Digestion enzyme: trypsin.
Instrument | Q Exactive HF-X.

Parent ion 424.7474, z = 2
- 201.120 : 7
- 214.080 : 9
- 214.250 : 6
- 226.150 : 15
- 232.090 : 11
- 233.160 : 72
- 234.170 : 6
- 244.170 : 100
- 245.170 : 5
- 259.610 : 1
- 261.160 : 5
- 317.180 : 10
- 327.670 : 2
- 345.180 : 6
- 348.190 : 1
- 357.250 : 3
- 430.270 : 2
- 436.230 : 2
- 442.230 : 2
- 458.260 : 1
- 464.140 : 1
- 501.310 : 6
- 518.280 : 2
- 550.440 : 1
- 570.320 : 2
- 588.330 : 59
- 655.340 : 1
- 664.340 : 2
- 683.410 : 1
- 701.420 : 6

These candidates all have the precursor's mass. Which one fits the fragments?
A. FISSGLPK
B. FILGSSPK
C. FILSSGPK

Candidate A, FISSGLPK. Totals of matched b and y ions: 7 for A, 4 for B and 4 for C.

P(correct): 0.99
Assignments: 244.170 is y2, 357.250 is y3, 501.310 is y5, 588.330 is y6, 701.420 is y7, 261.160 is b2, 348.190 is b3, 570.320 is y6-H2O, 683.410 is y7-H2O, 345.180 is int(ISSG)